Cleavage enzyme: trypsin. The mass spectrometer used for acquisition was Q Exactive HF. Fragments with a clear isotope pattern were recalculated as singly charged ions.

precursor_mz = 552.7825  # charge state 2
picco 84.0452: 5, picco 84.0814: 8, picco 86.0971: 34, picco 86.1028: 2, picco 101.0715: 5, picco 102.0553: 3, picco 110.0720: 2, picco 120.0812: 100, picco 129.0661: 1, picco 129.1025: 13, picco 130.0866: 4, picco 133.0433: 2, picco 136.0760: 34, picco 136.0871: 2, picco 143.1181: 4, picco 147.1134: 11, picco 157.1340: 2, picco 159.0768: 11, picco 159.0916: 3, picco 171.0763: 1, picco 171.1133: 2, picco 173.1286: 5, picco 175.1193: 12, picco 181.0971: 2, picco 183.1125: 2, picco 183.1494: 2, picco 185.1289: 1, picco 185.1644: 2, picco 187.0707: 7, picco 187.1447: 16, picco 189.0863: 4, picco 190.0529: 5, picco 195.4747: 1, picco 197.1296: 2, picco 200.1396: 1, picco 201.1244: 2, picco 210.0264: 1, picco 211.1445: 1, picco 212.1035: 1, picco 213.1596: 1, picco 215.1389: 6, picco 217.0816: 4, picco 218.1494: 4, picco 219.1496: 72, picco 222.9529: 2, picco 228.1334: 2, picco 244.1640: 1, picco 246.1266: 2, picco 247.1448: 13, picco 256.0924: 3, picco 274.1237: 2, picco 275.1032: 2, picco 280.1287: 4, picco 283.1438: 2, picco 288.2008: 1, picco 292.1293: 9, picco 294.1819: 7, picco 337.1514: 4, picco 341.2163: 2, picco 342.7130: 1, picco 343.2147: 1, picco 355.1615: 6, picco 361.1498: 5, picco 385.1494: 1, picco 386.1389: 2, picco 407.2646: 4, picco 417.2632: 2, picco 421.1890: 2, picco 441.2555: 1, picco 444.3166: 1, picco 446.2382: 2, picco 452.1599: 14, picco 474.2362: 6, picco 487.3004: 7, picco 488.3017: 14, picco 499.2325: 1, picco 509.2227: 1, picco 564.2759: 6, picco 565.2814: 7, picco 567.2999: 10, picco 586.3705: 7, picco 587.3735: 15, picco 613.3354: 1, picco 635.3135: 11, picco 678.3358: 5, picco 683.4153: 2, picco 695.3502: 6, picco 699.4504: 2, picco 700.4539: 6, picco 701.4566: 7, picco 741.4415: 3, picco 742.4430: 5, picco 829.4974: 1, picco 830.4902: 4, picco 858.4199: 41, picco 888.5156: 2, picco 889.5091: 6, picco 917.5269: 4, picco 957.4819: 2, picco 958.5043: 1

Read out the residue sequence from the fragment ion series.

A neutral mass of 1103.550 Da follows from the precursor at m/z 552.7825 with charge 2+.

y series, read from the C-terminus, beginning at water plus a proton (19.018):
y1 147.1134: +128.0956 = K
y2 294.1819: +147.0685 = F
y3 407.2646: +113.0827 = L/I
y4 567.2999: +160.0353 = C(+57.02)
y5 695.3502: +128.0503 = Q
y6 858.4199: +163.0697 = Y
y7 957.4819: +99.0620 = V
Gap between the last y ion and the whole peptide (MH+): 147.08 = F

The peptide that matches is FVYQC[+57.0215]IFK, with a calculated mass of 1103.547 Da. Caveat: nothing in these steps tells L from I.

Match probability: 0.99
Fragment annotation: {"Imm-Q-NH3": 84.0452, "Imm-K-NH3": 84.0814, "Imm-L/I": 86.0971, "Imm-Q": 101.0715, "Imm-F": 120.0812, "y1-H2O": 129.1025, "y1-NH3": 130.0866, "Imm-C(cam)": 133.0433, "Imm-Y": 136.0760, "y1": 147.1134, "a2": 219.1496, "C[+57.0215]I-CO internal": 246.1266, "b2": 247.1448, "C[+57.0215]I internal": 274.1237, "YQ internal": 292.1293, "y2": 294.1819, "y3": 407.2646, "C[+57.0215]IF internal": 421.1890, "YQC[+57.0215] internal": 452.1599, "y4": 567.2999, "y5-NH3": 678.3358, "y5": 695.3502, "y6": 858.4199, "y7": 957.4819}